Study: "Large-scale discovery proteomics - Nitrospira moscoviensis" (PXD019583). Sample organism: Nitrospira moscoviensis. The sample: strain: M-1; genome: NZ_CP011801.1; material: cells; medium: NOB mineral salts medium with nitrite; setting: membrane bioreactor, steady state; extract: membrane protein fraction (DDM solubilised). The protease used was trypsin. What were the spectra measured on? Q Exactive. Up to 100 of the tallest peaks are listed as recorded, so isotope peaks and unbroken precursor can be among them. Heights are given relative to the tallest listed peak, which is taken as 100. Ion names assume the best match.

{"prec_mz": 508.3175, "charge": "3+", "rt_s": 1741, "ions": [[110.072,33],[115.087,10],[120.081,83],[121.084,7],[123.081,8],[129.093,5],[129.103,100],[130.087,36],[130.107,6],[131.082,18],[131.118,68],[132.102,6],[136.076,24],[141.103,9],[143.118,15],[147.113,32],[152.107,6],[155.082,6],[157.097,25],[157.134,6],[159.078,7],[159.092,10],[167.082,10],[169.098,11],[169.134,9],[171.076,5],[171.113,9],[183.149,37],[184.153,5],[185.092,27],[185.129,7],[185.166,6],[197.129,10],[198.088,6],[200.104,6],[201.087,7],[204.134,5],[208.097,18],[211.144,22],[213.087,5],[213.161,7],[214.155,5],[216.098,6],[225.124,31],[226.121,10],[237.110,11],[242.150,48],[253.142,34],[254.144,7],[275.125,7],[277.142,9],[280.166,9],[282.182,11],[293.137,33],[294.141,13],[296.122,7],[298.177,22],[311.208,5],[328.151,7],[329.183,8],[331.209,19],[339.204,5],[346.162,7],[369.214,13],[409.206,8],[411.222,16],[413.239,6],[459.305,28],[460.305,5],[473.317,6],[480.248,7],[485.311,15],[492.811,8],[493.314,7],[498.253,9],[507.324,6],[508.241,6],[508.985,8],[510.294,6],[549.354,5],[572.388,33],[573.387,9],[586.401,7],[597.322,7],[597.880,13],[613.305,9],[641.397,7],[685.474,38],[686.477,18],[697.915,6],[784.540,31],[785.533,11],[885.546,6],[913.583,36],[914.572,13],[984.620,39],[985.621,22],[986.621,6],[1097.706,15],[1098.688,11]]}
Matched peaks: 214.155 [a2]; 225.124 [b2-NH3]; 242.150 [b2]; 280.166 [internal SPL-H2O]; 282.182 [internal PLA]; 298.177 [internal SPL]; 329.183 [b3]; 331.209 [y3]; 369.214 [internal SPLA]; 409.206 [b4-NH3]; 411.222 [internal PLAE]; 413.239 [internal LAEV]; 459.305 [y4]; 460.305 [y4 iso1]; 492.811 [y9 2+]; 493.314 [y9 2+ iso1]; 510.294 [internal PLAEV]; 549.354 [y10 2+]; 572.388 [y5]; 573.387 [y5 iso1]; 597.880 [y11 2+]; 641.397 [y12 2+]; 685.474 [y6]; 686.477 [y6 iso1]; 784.540 [y7]; 913.583 [y8]; 984.620 [y9]; 985.621 [y9 iso1]; 986.621 [y9 iso2]; 1097.706 [y10]
What it could be:
1. LQSPLAEVILKGRV	very strong
Error: +4.2 ppm; Bonds covered: 10 of 13; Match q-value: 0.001; From protein: Uncharacterized protein (NITMOv2_3174, A0A0K2GF39); Protein positions: 76-89; Protein's organism: Nitrospira moscoviensis; Neutral mass: 1521.931 Da